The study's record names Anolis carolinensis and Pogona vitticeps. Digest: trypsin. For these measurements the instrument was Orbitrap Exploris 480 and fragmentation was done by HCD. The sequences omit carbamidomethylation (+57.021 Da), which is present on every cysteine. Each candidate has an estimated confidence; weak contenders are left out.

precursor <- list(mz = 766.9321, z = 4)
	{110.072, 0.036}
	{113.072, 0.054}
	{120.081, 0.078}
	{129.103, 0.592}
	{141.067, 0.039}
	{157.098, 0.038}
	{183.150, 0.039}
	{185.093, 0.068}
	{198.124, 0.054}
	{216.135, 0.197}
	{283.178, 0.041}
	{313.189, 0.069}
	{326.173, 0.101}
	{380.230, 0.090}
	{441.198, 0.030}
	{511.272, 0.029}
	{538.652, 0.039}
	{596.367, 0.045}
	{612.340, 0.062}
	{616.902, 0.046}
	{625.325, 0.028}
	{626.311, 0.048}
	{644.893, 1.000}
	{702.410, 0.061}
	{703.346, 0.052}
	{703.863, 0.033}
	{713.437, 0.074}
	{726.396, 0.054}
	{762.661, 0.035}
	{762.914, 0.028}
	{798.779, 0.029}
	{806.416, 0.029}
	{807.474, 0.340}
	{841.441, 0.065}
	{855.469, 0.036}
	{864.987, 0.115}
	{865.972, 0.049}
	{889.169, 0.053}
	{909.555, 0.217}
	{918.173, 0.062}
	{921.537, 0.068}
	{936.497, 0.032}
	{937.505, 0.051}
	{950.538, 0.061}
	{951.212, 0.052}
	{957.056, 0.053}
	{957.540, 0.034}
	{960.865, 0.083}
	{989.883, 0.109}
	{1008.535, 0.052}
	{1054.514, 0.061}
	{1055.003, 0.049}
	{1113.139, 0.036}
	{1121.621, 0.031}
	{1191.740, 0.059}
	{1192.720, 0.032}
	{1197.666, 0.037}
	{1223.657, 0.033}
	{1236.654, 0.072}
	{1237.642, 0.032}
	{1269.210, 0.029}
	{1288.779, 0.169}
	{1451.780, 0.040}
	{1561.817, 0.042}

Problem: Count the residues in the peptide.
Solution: 29 residues.

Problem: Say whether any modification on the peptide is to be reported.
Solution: No reportable modification.

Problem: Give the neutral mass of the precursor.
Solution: The calculation (m/z − 1.00728) × 4 returns 3063.699 Da.

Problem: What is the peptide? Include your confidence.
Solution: SKPSKPSEPTLALDPIDPPGKPVPLNITR (99%)

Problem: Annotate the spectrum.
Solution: 644.893 (y_12++) | 807.474 (y_15++) | 909.555 (y_8+) | 216.135 (b_2+) | 1288.779 (y_12+) | 864.987 (y_16++) | 326.173 (internal LDP) | 380.230 (internal PPGK) | 713.437 (y_6+) | 313.189 (b_3+) | 185.093 (internal PS) | 921.537 (y_17++) | 841.441 (b_8+) | 918.173 (y_26+++) | 612.340 (b_12++) | 702.410 (y_13++) | 950.538 (y_27+++) | 1191.740 (y_11+) | 198.124 (b_2-H2O+) | 726.396 (b_14++) | 957.056 (y_18++) | 889.169 (y_25+++) | 937.505 (b_18++) | 596.367 (y_11++) | 283.178 (internal PGK) | 1451.780 (b_14+) | 538.652 (y_15+++) | 157.098 (b_3++) | 1223.657 (b_12+) | 441.198 (internal DPID) | 511.272 (b_10-H2O++) | 1269.210 (y_24++) | 625.325 (internal PSEPTL)

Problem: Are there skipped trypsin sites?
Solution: Missed sites: 0.